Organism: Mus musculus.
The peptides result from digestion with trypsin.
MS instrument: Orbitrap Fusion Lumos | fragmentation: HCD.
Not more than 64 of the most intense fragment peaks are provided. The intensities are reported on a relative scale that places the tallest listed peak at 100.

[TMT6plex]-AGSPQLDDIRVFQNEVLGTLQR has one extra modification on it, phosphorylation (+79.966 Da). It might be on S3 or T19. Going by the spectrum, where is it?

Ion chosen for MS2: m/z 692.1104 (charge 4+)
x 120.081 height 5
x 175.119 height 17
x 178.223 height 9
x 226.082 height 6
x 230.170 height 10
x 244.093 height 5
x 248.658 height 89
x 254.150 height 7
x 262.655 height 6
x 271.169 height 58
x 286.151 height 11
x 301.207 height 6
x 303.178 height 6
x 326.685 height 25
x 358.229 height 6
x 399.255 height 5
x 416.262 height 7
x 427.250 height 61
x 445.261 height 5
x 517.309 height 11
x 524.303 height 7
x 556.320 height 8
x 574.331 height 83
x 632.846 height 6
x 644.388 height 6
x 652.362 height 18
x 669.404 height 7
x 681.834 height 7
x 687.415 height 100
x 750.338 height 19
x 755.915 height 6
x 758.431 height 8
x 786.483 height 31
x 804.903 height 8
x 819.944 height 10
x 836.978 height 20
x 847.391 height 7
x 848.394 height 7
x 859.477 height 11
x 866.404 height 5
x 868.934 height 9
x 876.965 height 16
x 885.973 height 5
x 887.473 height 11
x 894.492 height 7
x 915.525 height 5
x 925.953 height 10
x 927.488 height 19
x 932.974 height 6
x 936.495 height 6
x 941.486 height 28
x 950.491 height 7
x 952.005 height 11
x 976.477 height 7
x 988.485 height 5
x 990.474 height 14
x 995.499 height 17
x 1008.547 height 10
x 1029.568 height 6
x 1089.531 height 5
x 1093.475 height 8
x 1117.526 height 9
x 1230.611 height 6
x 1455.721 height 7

Ion(s) y5 at 574.331, y6 at 687.415 and y7 at 786.483: match for S3, no match for T19. Site assignment: S3 ([TMT6plex]-AGS[Phospho]PQLDDIRVFQNEVLGTLQR).

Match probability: 0.99
Fragment matches: 120.081 -> Imm-F, 175.119 -> y1, 226.082 -> NE-H2O internal, 230.170 -> cleaved tag, 244.093 -> NE internal, 286.151 -> y2-NH3, 301.207 -> b1, 303.178 -> y2, 358.229 -> b2, 416.262 -> y3, 427.250 -> b3-H3PO4, 517.309 -> y4, 524.303 -> b4-H3PO4, 556.320 -> y5-H2O, 574.331 -> y5, 632.846 -> b10-H3PO4^2, 652.362 -> b5-H3PO4, 669.404 -> y6-H2O, 681.834 -> b10^2, 687.415 -> y6, 750.338 -> b5, 755.915 -> b12-H3PO4^2, 786.483 -> y7, 804.903 -> b12^2, 819.944 -> b13-H3PO4^2, 836.978 -> y14^2, 868.934 -> b13^2, 876.965 -> b14-H3PO4^2, 885.973 -> y15-NH3^2, 894.492 -> y15^2, 915.525 -> y8, 925.953 -> b14^2, 941.486 -> b15-H3PO4^2, 952.005 -> y16^2, 990.474 -> b15^2, 995.499 -> b8-H3PO4, 1008.547 -> y17^2, 1029.568 -> y9, 1093.475 -> b8